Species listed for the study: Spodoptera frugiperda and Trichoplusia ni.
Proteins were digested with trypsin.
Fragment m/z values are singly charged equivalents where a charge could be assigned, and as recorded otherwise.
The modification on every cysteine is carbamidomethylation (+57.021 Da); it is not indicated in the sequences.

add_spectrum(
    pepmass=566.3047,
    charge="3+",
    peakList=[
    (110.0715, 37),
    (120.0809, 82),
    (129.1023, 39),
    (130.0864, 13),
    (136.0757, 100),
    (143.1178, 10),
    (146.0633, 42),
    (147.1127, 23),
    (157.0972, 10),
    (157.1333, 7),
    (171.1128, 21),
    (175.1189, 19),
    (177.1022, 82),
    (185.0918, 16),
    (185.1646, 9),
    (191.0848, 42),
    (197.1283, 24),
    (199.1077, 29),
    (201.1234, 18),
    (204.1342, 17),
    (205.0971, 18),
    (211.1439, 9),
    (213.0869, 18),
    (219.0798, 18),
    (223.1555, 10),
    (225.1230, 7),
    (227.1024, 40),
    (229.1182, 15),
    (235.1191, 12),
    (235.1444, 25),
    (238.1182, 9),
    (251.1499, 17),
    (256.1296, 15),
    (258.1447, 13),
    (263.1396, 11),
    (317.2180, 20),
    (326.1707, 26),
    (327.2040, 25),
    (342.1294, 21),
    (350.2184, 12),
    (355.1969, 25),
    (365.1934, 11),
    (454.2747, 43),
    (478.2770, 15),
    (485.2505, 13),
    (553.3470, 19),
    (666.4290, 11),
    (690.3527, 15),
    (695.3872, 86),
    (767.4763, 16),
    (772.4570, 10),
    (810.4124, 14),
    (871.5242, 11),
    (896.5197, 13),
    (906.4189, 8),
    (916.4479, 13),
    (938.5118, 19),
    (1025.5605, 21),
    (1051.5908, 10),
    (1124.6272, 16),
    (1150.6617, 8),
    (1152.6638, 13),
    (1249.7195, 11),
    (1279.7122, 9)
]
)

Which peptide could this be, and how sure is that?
{"MSPTGVVEETLVHIGK": 0.99}

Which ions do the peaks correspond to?
147.1127 y1 +K, 204.1342 y2 +G, 317.2180 y3 +I, 454.2747 y4 +H, 553.3470 y5 +V, 666.4290 y6 +L, 767.4763 y7 +T, 896.5197 y8 +E, 1025.5605 y9 +E, 1124.6272 y10 +V, 219.0798 b2 +MS, 129.1023 y1-H2O, 130.0864 y1-NH3, 191.0848 a2, 238.1182 int PTG-H2O, 256.1296 int PTG, 258.1447 int TGV, 350.2184 int LVH, 355.1969 int PTGV, 110.0715 imm. H

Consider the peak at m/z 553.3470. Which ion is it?
mz=553.3470; ion=y5; description=the last 5 residues (VHIGK), charge 1+

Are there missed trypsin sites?
The peptide contains none.

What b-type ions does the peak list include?
b2.

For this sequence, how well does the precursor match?
Calc. m/z 566.3028, error +3.4 ppm.